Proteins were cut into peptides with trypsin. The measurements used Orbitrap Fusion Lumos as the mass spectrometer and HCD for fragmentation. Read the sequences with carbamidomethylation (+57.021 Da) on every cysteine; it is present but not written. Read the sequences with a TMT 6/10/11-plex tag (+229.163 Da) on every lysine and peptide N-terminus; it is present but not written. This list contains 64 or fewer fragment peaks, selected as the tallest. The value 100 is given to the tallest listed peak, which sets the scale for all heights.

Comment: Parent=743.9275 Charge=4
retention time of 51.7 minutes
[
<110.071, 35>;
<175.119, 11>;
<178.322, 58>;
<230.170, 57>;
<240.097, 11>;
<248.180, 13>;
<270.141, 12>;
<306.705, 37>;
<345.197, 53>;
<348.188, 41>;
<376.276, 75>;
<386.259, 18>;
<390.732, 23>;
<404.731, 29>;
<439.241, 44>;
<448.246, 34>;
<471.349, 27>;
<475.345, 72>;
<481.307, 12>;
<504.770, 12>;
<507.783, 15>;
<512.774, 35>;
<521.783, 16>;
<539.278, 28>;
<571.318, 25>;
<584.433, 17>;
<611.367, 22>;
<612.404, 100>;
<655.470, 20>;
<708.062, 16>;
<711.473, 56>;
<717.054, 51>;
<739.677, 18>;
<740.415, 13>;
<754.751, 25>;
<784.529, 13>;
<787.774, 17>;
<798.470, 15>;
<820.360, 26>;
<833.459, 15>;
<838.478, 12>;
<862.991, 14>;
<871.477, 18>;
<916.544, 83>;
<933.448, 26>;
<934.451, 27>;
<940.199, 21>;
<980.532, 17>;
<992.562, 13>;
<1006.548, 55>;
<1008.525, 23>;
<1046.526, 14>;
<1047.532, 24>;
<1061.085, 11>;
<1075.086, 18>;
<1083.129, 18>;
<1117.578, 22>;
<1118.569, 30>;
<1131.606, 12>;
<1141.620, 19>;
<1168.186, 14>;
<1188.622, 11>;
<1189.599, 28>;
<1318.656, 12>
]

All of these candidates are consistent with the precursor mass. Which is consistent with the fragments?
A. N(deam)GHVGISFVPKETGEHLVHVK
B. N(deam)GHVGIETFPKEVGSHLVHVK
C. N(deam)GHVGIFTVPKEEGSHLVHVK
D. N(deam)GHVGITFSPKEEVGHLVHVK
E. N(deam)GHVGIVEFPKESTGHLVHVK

It's A: N(deam)GHVGISFVPKETGEHLVHVK.

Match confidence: firm
What each peak is:
y1 376.276
y2 475.345
y3 612.404
y3 2+ 306.705
y4 711.473
y6 2+ 481.307
y12 2+ 916.544
y12 3+ 611.367
y15 2+ 1083.129
y17 2+ 1168.186
b1 345.197
b3 539.278
b3 2+ 270.141
b5 2+ 348.188
b6 2+ 404.731
b7 2+ 448.246
b8 2+ 521.783
b9 1141.620
b9 2+ 571.318
b11 2+ 798.470
b12 2+ 862.991
b15 2+ 1006.548
b16 2+ 1075.086
b16 3+ 717.054
b17 3+ 754.751
b18 3+ 787.774
b19 3+ 833.459
b7-H2O 2+ 439.241
b8-H2O 2+ 512.774
parent-NH3 4+ 739.677
PKETGE internal 871.477
immonium H 110.071
cleaved tag 230.170